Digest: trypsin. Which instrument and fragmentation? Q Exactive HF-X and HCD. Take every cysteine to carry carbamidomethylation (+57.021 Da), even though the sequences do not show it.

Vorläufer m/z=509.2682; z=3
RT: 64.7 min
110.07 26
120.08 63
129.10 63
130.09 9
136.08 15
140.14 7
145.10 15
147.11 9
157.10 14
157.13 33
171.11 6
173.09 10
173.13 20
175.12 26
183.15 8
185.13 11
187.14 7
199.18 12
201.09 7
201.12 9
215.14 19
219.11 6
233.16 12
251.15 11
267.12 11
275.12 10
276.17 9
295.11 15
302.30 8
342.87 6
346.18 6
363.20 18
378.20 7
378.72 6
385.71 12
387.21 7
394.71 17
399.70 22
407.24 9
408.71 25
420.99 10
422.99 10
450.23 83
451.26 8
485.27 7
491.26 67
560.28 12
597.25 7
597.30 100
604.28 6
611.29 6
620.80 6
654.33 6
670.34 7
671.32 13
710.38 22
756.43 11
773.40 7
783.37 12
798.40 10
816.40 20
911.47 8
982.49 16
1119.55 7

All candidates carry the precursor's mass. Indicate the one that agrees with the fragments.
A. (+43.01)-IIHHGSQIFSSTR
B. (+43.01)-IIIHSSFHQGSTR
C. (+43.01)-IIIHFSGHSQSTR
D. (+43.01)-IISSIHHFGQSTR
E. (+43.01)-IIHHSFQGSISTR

A, namely (+43.01)-IIHHGSQIFSSTR. Matched fragment ions of the b and y series: 13 for A, 4 for B, 5 for C, 5 for D and 8 for E.

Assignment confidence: high
Peak identities:
y1+	175.12
y2+	276.17
y3+	363.20
y4+	450.23
y5+	597.30
y6+	710.38
y9+	982.49
y10+	1119.55
y10++	560.28
b1+	157.10
b3+	407.24
b7+	816.40
b7++	408.71
b6-H2O+	670.34
b7-H2O+	798.40
b7-H2O++	399.70
a1+	129.10
internal-IH	251.15
internal-HH	275.12
immonium H	110.07
immonium F	120.08